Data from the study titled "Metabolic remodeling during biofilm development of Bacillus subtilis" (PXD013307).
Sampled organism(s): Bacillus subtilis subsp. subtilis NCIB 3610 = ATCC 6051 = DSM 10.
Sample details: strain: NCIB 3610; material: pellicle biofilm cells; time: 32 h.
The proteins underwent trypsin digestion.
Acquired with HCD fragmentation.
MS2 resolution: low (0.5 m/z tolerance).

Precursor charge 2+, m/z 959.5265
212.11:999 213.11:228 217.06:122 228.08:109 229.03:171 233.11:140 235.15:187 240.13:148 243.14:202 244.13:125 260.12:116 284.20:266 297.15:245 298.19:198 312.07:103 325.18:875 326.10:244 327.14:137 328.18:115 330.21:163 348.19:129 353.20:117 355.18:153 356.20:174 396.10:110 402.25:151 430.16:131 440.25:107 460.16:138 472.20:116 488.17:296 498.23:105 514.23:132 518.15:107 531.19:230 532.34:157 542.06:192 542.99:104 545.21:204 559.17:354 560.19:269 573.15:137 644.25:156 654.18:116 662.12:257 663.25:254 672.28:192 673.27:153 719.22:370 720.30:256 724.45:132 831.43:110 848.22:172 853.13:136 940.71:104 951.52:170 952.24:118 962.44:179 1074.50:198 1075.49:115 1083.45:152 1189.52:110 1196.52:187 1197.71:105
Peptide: PNIYAIGDIIEGPPLAHK
Confidence: 0.99
Mods: none
Formula: C89H140N22O25
Theoretical neutral mass: 1917.0360 Da
Error: +1.3 ppm
Explained intensity: 45%
Backbone bonds with an ion: 12 of 17
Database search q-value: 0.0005
Protein's organism: Bacillus subtilis
Peptide ends: one end was not made by the enzyme
Fragment annotation: b2 = 212.11 | y2 = 284.20 | a3 = 297.15 | b3 = 325.18 | y3 = 355.18 | a4 = 460.16 | b4 = 488.17 | a5 = 531.19 | b5-17 = 542.06 | b5 = 559.17 | a6 or y6-18 = 644.25 | b6-18 = 654.18 | y6 = 662.12 | b6 = 672.28 | y7 = 719.22 | y8-17 = 831.43 | y8 = 848.22 | y10 = 1074.50 | y10 iso1 = 1075.49 | y11 = 1189.52